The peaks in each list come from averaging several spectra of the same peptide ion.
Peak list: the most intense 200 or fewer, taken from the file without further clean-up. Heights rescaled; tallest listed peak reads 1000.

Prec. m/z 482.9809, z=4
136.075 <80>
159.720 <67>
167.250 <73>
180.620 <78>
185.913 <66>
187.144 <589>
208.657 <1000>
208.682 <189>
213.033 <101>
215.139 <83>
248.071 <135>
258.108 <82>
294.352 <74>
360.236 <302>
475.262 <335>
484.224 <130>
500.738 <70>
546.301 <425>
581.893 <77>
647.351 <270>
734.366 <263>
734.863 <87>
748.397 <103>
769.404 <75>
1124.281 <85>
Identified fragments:
y3 +GRK: 360.24
y3^2: 180.62
y4 +D: 475.26
y5 +A: 546.30
y6 +T: 647.35
y7 +T: 748.40
y13^2: 734.37
b2 +SC[Carbamidomethyl]: 248.07
internal-TL-CO: 187.14
internal-TL: 215.14
y13^2 M+1: 734.86
Candidate peptides:
- SC[Carbamidomethyl]TLGEKFEETTADGRK	90%
Formula: C79H129N23O31S
Monoisotopic mass: 1927.8946 Da
Matched intensity: 55%
Bonds covered: 7 of 16
Species: Homo sapiens

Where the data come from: This sample is of Homo sapiens origin. Precursor fragmentation: HCD.